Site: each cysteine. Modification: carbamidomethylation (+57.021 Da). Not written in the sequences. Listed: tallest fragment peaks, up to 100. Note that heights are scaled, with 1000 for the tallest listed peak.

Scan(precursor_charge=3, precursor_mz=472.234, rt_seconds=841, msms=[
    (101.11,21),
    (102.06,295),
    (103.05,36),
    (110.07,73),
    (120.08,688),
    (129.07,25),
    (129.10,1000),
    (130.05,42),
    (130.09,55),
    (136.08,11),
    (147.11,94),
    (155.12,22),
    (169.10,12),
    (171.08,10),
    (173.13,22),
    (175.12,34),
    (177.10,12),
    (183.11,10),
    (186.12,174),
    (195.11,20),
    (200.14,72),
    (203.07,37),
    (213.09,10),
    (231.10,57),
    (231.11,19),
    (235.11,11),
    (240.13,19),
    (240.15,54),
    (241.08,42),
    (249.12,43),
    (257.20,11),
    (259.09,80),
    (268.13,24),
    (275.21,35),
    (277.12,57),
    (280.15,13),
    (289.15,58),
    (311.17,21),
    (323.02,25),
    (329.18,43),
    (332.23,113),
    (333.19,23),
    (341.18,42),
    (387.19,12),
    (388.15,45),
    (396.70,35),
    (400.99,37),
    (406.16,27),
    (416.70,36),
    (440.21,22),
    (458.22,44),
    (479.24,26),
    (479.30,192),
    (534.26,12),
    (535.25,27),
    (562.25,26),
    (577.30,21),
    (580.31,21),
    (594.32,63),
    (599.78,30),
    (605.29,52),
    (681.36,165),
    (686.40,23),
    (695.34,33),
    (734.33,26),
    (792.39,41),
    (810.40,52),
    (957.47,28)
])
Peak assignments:
- K immonium, 101.11
- E immonium, 102.06
- F immonium, 120.08
- y(1)-H2O, 129.10
- y(1)-NH3, 130.09
- y(1), 147.11
- b(2)-NH3, 183.11
- internal GK, 186.12
- b(2), 200.14
- internal SD, 203.07
- internal EE-CO, 231.10
- y(4) 2+, 240.15
- internal EE-H2O, 241.08
- internal EF-CO, 249.12
- y(2)-H2O, 257.20
- internal EE, 259.09
- y(2), 275.21
- internal EF, 277.12
- y(5)-NH3 2+, 289.15
- b(3)-H2O, 311.17
- b(3), 329.18
- y(3), 332.23
- internal FGK, 333.19
- y(6) 2+, 341.18
- internal KEE, 387.19
- internal EEF-H2O, 388.15
- y(7)-H2O 2+, 396.70
- internal EEF, 406.16
- b(4)-H2O, 440.21
- b(4), 458.22
- y(8) 2+, 479.24
- y(4), 479.30
- internal KEEF, 534.26
- y(5)-NH3, 577.30
- y(5), 594.32
- b(5), 605.29
- y(6), 681.36
- b(6), 734.33
- y(7)-H2O, 792.39
- y(7), 810.40
- y(8), 957.47
Interpretation: AKEEFESDFGKK, 99%
Mods: none; Formula: C63H95N15O22; Calculated monoisotopic mass: 1413.6776 Da; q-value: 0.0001

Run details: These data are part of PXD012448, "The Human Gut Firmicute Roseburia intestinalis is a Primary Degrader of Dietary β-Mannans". The specimen is from Roseburia intestinalis L1-82. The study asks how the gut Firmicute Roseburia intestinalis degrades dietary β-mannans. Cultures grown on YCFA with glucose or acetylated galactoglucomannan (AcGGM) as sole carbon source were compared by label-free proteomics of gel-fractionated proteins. The enzyme used for digestion was trypsin. Which instrument and fragmentation? Q Exactive and HCD.